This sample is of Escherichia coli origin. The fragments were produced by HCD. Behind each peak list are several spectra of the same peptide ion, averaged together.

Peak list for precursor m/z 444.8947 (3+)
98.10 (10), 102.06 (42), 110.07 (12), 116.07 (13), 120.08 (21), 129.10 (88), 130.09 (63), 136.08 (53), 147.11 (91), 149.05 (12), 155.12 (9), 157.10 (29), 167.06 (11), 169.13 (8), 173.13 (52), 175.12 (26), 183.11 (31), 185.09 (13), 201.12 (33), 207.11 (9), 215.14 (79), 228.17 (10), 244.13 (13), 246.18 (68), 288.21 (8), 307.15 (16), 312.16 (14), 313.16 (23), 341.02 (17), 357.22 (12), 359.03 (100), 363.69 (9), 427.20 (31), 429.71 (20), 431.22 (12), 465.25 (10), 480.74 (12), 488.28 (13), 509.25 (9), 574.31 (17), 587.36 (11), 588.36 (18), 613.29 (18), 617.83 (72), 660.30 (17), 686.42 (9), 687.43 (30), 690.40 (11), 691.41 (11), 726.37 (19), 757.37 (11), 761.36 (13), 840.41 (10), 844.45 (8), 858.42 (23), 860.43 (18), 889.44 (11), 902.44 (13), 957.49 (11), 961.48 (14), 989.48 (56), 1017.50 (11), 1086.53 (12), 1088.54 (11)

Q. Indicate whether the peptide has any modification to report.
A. Nope.

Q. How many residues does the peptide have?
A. A total of 12 residues.

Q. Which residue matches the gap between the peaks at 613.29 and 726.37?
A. The gap is 113.08, which matches leucine or isoleucine (L/I), residue mass 113.08.

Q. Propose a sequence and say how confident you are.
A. GHRFDIYAGTPV
Confidence: secure
Runners-up: none in contention

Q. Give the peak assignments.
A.
mz,ion
110.07,imm H
120.08,imm F
136.08,imm Y
215.14,y2
307.15,b5++
363.69,b6++
480.74,b8++
509.25,b9++
613.29,b5
726.37,b6
889.44,b7
1017.50,b9

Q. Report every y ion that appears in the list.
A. y2.